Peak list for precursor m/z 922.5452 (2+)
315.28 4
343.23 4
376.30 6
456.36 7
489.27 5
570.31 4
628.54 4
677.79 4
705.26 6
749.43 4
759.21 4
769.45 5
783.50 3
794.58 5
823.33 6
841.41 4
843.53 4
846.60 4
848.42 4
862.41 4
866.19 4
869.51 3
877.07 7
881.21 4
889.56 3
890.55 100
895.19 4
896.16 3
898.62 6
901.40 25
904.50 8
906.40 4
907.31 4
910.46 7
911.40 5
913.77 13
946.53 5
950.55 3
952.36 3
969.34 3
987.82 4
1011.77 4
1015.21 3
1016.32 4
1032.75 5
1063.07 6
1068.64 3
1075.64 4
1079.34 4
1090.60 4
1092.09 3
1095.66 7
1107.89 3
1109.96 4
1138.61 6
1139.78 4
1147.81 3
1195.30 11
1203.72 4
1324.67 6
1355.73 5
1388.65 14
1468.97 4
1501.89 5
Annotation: 376.30: y1 +K[TMT6plex], 489.27: y2 +I, 946.53: y6, 1075.64: y7 +E, 1203.72: y8 +Q, 1388.65: y10 +NA, 1501.89: y11 +L, 343.23: b1 +[TMT6plex]-I, 456.36: b2 +L, 570.31: b3 +N, 769.45: b5 +AQ, 898.62: b6 +E, 1011.77: b7 +L, 1355.73: b10 +QSE, 1468.97: b11 +I, 315.28: a1, 913.77: precursor-H2O²⁺
Shortlist:
1) [TMT6plex]-ILNAQELQSEIK[TMT6plex] (prob. 99%)
Modifications: a TMT 6/10/11-plex tag on the N-terminus and a TMT 6/10/11-plex tag on K12; Mass error: -3.4 ppm; Intensity explained: 23%; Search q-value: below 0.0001; Protein: Tryptophan 2,3-dioxygenase (Tdo2, P21643); Organism: Rattus norvegicus; Precursor neutral mass: 1843.076 Da; Residues whose order the peaks leave open: Q8-E10

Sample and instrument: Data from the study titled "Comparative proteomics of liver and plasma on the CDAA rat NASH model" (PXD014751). Sample source (organism): Rattus norvegicus. Conditions of this sample: strain: Han Wistar (RjHan:WI); time: 12 weeks on diet; diet: CDAA and CSAA animals mixed in one TMT plex. Enzyme used for proteolysis: trypsin. Acquired on Orbitrap Fusion Lumos with CID. Expect fragment mass errors of up to 0.5 m/z.